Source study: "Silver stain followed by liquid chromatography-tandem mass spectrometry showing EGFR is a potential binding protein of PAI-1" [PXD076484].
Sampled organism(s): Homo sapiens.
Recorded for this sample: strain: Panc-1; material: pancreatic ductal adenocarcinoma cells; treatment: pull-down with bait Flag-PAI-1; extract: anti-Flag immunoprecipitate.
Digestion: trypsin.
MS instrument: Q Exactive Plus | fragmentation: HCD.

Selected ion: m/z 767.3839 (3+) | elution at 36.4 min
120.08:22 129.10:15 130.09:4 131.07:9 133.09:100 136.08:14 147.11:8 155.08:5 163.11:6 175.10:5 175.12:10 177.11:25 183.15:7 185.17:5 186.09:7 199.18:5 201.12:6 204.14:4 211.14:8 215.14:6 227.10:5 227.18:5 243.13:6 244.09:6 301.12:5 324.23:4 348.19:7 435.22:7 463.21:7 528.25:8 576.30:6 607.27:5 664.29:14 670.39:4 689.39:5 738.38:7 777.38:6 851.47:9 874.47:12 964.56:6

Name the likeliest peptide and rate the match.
{"PGFPEPLLILEDSDLGGDSGSGK": 0.99}

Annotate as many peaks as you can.
Imm-F 120.08, y1-H2O 129.10, y1-NH3 130.09, y1 147.11, b2 155.08, y2 204.14, PLL internal 324.23, y4 348.19, y5 435.22, b5 528.25, y7 607.27, y8 664.29, b7 738.38, y9 777.38, b8 851.47, b9 964.56

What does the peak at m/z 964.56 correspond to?
m/z 964.56 is b9: the first 9 residues (PGFPEPLLI), charge 1+.